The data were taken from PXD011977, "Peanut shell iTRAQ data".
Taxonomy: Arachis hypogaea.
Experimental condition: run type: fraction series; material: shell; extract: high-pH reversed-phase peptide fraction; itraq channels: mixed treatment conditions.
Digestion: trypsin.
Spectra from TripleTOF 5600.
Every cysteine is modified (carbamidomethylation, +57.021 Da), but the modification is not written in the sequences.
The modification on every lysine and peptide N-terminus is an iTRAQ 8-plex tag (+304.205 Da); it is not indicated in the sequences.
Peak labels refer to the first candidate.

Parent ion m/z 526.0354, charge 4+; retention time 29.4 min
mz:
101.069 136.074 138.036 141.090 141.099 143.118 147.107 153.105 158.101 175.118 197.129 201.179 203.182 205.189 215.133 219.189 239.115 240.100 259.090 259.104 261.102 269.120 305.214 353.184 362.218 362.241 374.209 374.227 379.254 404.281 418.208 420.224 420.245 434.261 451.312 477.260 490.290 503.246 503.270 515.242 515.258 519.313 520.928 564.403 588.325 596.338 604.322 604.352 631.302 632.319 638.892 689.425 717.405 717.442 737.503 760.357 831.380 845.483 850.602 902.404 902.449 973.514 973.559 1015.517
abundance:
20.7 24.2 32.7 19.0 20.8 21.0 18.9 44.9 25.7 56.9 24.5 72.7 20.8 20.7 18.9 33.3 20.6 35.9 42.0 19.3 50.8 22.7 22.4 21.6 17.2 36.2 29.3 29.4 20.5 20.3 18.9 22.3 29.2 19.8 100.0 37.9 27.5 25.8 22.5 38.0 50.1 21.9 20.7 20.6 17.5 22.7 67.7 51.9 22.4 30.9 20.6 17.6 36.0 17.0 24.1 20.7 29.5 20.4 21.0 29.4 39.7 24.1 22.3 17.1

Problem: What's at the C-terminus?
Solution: That is arginine (R).

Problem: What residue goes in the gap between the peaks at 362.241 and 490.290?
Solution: Difference 128.049, in line with glutamine (Q) (residue mass 128.059).

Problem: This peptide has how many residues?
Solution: Its length is 17 residues.

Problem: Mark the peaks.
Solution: 175.118 y1, 374.209 y3, 760.357 y6, 831.380 y7, 902.449 y8, 1015.517 y9, 362.241 b1, 490.290 b2, 845.483 b6, 519.313 a3, 305.214 tag ion

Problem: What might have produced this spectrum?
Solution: GQGGIQQLLAAEQEAQR 99%